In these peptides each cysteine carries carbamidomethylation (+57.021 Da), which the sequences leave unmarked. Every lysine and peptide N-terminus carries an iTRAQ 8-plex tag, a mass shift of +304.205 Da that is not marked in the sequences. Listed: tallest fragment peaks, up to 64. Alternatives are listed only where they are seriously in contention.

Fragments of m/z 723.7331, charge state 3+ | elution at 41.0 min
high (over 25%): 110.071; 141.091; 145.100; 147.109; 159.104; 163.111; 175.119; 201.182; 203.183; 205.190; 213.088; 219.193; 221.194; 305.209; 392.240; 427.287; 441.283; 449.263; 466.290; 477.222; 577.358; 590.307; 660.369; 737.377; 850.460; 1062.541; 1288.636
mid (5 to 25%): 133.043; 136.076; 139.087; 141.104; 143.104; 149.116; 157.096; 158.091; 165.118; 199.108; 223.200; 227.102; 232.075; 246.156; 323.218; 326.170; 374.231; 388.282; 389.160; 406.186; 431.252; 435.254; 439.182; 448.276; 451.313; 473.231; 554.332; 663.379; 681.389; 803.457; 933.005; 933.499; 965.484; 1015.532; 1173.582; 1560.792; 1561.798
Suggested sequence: SGKPEPDIFLACAR
Assignment confidence: 99%
Next best: none in contention
Elemental formula: C82[13C]14H157N25[15N]2O27S
Precursor error: -4.5 ppm
Intensity explained: 40%
Bond coverage: 12 of 13
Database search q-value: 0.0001
Protein: Pseudouridine-5'-phosphatase (PUDP, A0A452FM59)
Protein positions: 150-163
Taxon: Capra hircus
Neutral mass: 2168.177 Da
Residues the ladder does not order: P4-E5
Annotated peaks: 850.460 (y(7)) | 1062.541 (y(9)) | 1288.636 (y(11)) | 660.369 (b(7)²⁺) | 175.119 (y(1)) | 737.377 (y(6)) | 441.283 (b(3)²⁺) | 590.307 (y(5)) | 477.222 (y(4)) | 392.240 (b(1)) | 449.263 (b(2)) | 326.170 (int PDI) | 554.332 (b(5)²⁺) | 389.160 (y(3)-NH3) | 246.156 (y(2)) | 965.484 (y(8)) | 158.091 (y(1)-NH3) | 133.043 (imm. C(cam)) | 1173.582 (y(10)-H2O) | 406.186 (y(3)) | 431.252 (b(2)-H2O) | 439.182 (int PEPD)

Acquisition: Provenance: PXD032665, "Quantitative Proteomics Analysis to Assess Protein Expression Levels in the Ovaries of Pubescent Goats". Derived from Capra hircus. Recorded for this sample: strain: Anhui white goat; material: ovary; itraq mix: prepubertal and pubertal ovaries. The proteins were cleaved with trypsin. MS instrument: Q Exactive HF.